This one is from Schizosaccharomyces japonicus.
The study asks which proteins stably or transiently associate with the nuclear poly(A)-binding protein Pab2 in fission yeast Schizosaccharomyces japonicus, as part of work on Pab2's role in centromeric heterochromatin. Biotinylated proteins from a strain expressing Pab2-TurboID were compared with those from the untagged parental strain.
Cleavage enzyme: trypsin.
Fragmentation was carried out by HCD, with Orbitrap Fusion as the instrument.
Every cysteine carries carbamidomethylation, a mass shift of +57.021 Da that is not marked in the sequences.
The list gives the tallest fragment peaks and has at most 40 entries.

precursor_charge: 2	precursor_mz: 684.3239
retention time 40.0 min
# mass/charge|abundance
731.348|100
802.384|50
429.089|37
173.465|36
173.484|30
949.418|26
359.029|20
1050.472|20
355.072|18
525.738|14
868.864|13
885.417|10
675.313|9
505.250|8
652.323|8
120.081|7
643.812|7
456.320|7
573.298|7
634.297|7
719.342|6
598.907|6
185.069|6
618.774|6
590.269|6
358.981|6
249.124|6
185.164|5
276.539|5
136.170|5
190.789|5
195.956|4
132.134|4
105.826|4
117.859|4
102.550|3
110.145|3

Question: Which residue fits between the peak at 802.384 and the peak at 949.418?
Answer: Gap of 147.034 observed, consistent with residue mass 147.035 for methionine (M) with oxidation.

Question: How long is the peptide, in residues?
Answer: The peptide has 12 residues.

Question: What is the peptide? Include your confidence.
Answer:
1. LGFTM[Oxidation]APEGSWR, 99%

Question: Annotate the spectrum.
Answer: 120.081 [Imm-F]; 249.124 [int(FT)]; 505.250 [y4]; 525.738 [y9++]; 590.269 [y10-H2O++]; 618.774 [y11-H2O++]; 634.297 [y5]; 652.323 [precursor-CH4SO++]; 675.313 [precursor-H2O++]; 731.348 [y6]; 802.384 [y7]; 885.417 [y8-CH4SO]; 949.418 [y8]; 1050.472 [y9]

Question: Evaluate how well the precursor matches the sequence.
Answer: m/z calculated: 684.3243. Resulting error: -0.5 ppm.

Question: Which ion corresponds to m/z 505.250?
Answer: The ion y4 accounts for m/z 505.250: the last 4 residues (GSWR), charge 1+.